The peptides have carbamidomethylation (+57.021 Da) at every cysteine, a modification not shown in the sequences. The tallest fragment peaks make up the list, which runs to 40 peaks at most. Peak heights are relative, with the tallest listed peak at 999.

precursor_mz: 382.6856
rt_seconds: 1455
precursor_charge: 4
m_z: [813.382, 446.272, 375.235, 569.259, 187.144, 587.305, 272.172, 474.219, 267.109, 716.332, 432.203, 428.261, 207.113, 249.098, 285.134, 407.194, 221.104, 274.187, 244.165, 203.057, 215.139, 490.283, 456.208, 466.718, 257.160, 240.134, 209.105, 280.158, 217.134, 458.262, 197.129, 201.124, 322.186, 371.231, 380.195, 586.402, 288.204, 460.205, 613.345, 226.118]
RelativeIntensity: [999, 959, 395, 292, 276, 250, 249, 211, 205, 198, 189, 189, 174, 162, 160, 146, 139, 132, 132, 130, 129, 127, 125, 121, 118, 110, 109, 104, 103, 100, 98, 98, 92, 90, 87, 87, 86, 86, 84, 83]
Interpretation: YATLEHPFHCPR
P(correct): 0.90
Modifications: only the fixed ones
Elemental formula: C69H98N20O18S
Theoretical neutral mass: 1526.7089 Da
Precursor mass error: +2.9 ppm
Backbone bonds with an ion: 5 of 11
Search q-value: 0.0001
Protein match: Frizzled-2 (FZD2, Q14332)
Protein's organism: Homo sapiens
Neutral mass: 1526.713 Da
Residues whose order the peaks leave open: Y1-H6, P11-R12
Annotated peaks:
272.172,y(2)
432.203,y(3)
569.259,y(4)
285.134,y(4)++
716.332,y(5)
813.382,y(6)
407.194,y(6)++
207.113,a(2)
380.195,int. LEH

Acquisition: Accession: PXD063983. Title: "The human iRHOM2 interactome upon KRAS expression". The analysed material came from Homo sapiens. Experimental condition: material: cells (anti-HA immunoprecipitate); genotype: HA-iRhom2 wild type; treatment: GFP control; medium: DMEM high glucose with 10% FBS; extract: anti-HA pull-down, on-bead tryptic digest. Digestion: trypsin. Recorded with HCD fragmentation (instrument: Q Exactive).